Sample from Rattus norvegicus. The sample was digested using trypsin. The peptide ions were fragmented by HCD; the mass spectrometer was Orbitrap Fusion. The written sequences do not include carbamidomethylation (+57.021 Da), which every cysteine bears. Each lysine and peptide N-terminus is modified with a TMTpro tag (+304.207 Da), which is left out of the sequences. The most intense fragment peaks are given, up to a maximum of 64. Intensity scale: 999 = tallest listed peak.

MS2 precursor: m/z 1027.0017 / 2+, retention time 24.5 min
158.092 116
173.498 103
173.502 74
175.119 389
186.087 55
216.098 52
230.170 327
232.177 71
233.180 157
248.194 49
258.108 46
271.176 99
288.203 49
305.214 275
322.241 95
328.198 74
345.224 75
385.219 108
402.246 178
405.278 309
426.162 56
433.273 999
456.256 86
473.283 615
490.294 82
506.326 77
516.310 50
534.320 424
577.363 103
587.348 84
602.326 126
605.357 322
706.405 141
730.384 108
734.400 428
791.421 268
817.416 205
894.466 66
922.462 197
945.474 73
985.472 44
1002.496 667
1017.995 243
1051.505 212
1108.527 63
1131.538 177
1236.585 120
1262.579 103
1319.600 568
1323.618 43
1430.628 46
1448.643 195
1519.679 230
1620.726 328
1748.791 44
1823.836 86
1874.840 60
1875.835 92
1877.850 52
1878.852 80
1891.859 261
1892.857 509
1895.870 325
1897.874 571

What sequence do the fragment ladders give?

Precursor m/z 1027.0017, charge 2+, neutral mass 2051.989 Da.

Stepping through the y ions from the C-terminus, beginning from water plus a proton (19.018):
y1 175.119: +156.101 = R
y2 288.203: +113.084 = L/I
y3 345.224: +57.021 = G
y4 402.246: +57.022 = G
y5 473.283: +71.037 = A
y6 602.326: +129.043 = E
y7 730.384: +128.058 = Q
y8 817.416: +87.032 = S
y9 945.474: +128.058 = Q
y10 1002.496: +57.022 = G
y11 1131.538: +129.042 = E
y12 1262.579: +131.041 = M
y13 1319.600: +57.021 = G
y14 1448.643: +129.043 = E
y15 1519.679: +71.036 = A
y16 1620.726: +101.047 = T
From the last y ion to the intact peptide (MH+): 432.27 = Q with the terminal +304.21

The b ions, taken from the N-terminus, build up from a proton (1.007):
b1 433.273: +432.266 = Q with the terminal +304.21
b2 534.320: +101.047 = T
b3 605.357: +71.037 = A
b4 734.400: +129.043 = E
b5 791.421: +57.021 = G
b6 922.462: +131.041 = M
b7 1051.505: +129.043 = E
b8 1108.527: +57.022 = G
b9 1236.585: +128.058 = Q
b10 1323.618: +87.033 = S

The matching sequence is QTAEGMEGQSQEAGGLR, which has a calculated mass of 2051.987 Da. Note that the steps do not separate L from I.

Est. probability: 0.99
Fragment assignments: 158.092 -> y1-NH3 | 175.119 -> y1 | 186.087 -> internal GQ | 216.098 -> internal QS | 258.108 -> internal QE | 271.176 -> y2-NH3 | 288.203 -> y2 | 305.214 -> whole tag | 328.198 -> y3-NH3 | 345.224 -> y3 | 385.219 -> y4-NH3 | 402.246 -> y4 | 405.278 -> a1 | 433.273 -> b1 | 456.256 -> y5-NH3 | 473.283 -> y5 | 506.326 -> a2 | 516.310 -> b2-H2O | 534.320 -> b2 | 577.363 -> a3 | 587.348 -> b3-H2O | 602.326 -> y6 | 605.357 -> b3 | 706.405 -> a4 | 730.384 -> y7 | 734.400 -> b4 | 791.421 -> b5 | 817.416 -> y8 | 894.466 -> a6 | 922.462 -> b6 | 945.474 -> y9 | 985.472 -> y10-NH3 | 1002.496 -> y10 | 1017.995 -> parent-H2O++ | 1051.505 -> b7 | 1108.527 -> b8 | 1131.538 -> y11 | 1236.585 -> b9 | 1262.579 -> y12 | 1319.600 -> y13 | 1323.618 -> b10 | 1430.628 -> y14-H2O | 1448.643 -> y14 | 1519.679 -> y15 | 1620.726 -> y16